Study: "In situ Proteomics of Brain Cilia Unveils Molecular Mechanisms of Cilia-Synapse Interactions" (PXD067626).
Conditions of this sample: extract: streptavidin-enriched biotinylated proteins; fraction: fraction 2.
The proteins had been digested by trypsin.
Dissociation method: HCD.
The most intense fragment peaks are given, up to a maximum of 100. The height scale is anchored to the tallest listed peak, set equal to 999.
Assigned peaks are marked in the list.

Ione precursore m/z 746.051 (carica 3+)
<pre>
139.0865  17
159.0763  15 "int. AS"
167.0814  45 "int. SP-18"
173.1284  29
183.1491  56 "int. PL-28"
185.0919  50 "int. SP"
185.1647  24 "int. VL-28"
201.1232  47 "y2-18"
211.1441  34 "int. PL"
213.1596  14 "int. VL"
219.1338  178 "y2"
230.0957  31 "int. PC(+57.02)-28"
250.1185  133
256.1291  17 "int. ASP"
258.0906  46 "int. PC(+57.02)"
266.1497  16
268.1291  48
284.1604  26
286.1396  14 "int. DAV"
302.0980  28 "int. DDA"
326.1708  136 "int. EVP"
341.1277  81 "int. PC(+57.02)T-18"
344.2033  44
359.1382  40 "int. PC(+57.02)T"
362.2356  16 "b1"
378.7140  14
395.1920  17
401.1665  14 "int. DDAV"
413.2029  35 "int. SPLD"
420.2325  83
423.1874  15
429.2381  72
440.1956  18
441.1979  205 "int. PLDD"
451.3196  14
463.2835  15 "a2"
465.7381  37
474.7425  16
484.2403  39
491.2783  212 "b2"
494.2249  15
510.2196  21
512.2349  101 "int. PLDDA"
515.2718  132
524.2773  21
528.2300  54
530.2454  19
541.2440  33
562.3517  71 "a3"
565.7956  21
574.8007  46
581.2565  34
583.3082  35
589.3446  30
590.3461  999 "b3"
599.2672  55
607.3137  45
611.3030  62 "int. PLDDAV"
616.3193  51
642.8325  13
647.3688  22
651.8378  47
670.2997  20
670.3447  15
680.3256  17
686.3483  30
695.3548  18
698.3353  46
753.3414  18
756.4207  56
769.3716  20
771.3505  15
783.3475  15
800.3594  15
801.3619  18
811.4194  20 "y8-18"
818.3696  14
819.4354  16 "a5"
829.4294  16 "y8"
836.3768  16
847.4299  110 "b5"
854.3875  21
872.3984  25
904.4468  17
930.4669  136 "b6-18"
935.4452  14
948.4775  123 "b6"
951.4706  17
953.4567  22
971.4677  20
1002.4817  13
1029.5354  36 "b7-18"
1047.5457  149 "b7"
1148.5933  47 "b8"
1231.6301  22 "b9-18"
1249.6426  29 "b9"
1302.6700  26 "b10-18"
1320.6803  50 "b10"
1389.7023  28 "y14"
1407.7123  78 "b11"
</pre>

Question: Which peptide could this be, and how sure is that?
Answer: (+304.21)-GEVPC(+57.02)TVTTASPLDDAVLS (confidence 0.99)